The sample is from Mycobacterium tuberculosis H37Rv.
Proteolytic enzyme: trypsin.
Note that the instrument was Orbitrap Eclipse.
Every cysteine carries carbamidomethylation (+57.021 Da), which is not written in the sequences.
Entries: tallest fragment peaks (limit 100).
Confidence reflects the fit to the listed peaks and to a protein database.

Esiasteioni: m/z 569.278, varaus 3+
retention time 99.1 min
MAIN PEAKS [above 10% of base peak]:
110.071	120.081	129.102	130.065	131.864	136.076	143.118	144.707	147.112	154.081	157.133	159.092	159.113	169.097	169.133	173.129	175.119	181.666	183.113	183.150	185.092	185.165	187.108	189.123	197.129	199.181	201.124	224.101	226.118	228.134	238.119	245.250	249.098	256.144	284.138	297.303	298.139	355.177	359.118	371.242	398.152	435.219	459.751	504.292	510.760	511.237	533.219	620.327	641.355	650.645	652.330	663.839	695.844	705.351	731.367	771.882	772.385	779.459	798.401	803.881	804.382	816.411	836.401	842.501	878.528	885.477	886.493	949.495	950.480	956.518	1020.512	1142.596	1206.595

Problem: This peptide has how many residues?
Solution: It contains 14 residues.

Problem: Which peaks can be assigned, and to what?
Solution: 175.119 (y1+ +R), 705.351 (y5+), 1020.512 (y8+ +ALM), 510.760 (y8++), 1206.595 (y9+ +W), 652.330 (y10++ +P), 695.844 (y11++ +S), 803.881 (y13++ +SE), 187.108 (b2+ +VS), 504.292 (y4-CH4SO+), 641.355 (y5-CH4SO+), 885.477 (y7-CH4SO+), 956.518 (y8-CH4SO+), 1142.596 (y9-CH4SO+), 620.327 (y10-CH4SO++), 663.839 (y11-CH4SO++), 771.882 (y13-CH4SO++), 169.097 (b2-H2O+), 298.139 (b3-H2O+), 159.113 (a2+), 355.177 (int PWA), 110.071 (H immonium), 120.081 (F immonium), 159.092 (W immonium), 772.385 (y13-CH4SO++ 13C), 804.382 (y13++ 13C)

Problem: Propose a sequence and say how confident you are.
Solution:
#1 VSESPWALMHFM(ox)VR - 0.98

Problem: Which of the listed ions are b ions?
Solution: b2.

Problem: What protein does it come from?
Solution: NAD-specific glutamate dehydrogenase (gdh, O53203), residues 440 to 453.

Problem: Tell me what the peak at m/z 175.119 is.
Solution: The peak at m/z 175.119 is assigned to y1+, which represents the last residue (R), charge 1+.